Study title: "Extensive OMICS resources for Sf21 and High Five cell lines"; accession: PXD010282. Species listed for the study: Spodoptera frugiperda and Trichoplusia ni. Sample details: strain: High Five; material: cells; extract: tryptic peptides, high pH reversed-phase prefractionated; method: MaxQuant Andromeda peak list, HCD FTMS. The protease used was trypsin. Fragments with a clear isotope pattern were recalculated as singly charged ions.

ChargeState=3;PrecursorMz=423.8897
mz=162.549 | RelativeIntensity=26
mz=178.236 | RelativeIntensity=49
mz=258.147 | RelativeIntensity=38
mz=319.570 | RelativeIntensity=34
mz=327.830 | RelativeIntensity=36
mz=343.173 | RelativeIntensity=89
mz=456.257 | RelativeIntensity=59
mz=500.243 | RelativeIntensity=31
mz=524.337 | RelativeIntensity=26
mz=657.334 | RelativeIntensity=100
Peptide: ARDLSNLSHEK, 0.90
Modified residues: none; Formula: C52H88N18O19; Calculated mass: 1268.6473 Da; Precursor mass error: -0.0 ppm; Intensity explained: 65%; Cleavages seen: 4 of 10; Protein match: leucine--tRNA ligase (LOC113496341, A0A7E5VSN7); Protein positions: 807-817; Species: Trichoplusia ni; Precursor neutral mass: 1268.647 Da; Residues the ladder does not order: A1-D3, S5-N6, S8-K11
Assignments: 500.243: y4, 343.173: b3 +ARD, 456.257: b4 +L, 657.334: b6 +SN, 258.147: y2-H2O